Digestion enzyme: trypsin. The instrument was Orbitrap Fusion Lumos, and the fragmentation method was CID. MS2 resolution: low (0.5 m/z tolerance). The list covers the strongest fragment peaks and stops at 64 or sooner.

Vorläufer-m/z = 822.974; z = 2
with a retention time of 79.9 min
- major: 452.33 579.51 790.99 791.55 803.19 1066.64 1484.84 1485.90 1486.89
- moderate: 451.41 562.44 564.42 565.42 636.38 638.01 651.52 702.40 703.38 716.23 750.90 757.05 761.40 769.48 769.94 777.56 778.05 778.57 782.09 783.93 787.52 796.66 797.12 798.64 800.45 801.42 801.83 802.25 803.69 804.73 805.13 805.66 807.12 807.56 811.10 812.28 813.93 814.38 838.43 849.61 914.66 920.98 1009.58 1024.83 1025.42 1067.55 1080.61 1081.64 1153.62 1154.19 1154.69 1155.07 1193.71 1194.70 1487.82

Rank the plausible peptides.
1) [+304.2071]-FLASDLDQK[+304.2071] - 0.99

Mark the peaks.
451.41 -> y1, 452.33 -> b1, 562.44 -> y2-17, 565.42 -> b2, 579.51 -> y2, 636.38 -> b3, 807.56 -> y4, 813.93 -> precursor-18^2, 838.43 -> b5, 1009.58 -> y6, 1066.64 -> b7, 1067.55 -> b7+i, 1080.61 -> y7, 1193.71 -> y8

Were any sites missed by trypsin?
None were missed.